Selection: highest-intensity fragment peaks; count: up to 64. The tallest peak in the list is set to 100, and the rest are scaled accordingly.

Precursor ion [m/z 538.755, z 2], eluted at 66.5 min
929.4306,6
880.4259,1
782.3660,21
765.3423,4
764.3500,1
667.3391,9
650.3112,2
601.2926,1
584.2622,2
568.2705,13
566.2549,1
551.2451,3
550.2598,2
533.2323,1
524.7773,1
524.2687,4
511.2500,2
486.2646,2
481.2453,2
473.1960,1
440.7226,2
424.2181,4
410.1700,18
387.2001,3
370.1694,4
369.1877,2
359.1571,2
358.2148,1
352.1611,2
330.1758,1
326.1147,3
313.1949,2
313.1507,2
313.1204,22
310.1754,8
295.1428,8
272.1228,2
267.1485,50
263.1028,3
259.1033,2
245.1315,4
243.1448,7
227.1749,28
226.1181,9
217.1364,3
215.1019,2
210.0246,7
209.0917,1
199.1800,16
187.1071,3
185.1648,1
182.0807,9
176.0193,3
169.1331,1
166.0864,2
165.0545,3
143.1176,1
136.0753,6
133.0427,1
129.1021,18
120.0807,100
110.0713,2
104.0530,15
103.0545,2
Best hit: FFDVGSNKY (prob. 99%)
Matched intensity: 63% | From protein: Transcriptional activator protein Pur-alpha (PURA, Q00577) | Neutral mass: 1075.495 Da
Peak labels: 120.0807 Imm-F | 267.1485 a2 | 782.3660 y7 | 410.1700 b3 | 568.2705 y5 | 667.3391 y6 | 182.0807 y1 | 295.1428 b2 | 310.1754 y2 | 243.1448 internal NK | 136.0753 Imm-Y | 929.4306 y8 | 765.3423 y7-NH3 | 424.2181 y3 | 551.2451 y5-NH3 | 263.1028 internal FD | 187.1071 internal DV-CO | 387.2001 internal GSNK | 215.1019 internal DV | 650.3112 y6-NH3 | 272.1228 internal DVG | 511.2500 y4 | 359.1571 internal DVGS | 550.2598 y5-H2O | 259.1033 internal GSN | 566.2549 b5 | 764.3500 y7-H2O | 330.1758 internal SNK

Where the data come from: Species sampled: Homo sapiens. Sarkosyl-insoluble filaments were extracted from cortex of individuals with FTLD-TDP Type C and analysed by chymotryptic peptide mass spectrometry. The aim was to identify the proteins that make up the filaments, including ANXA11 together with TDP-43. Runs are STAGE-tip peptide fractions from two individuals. Recorded for this sample: material: prefrontal cortex, sarkosyl-insoluble filament extract; clinical group: FTLD-TDP type C; extract: sarkosyl-insoluble, chymotrypsin digest; fraction: 4. The digest was prepared with chymotrypsin. MS2 spectra: HCD, acquired on Q Exactive Plus.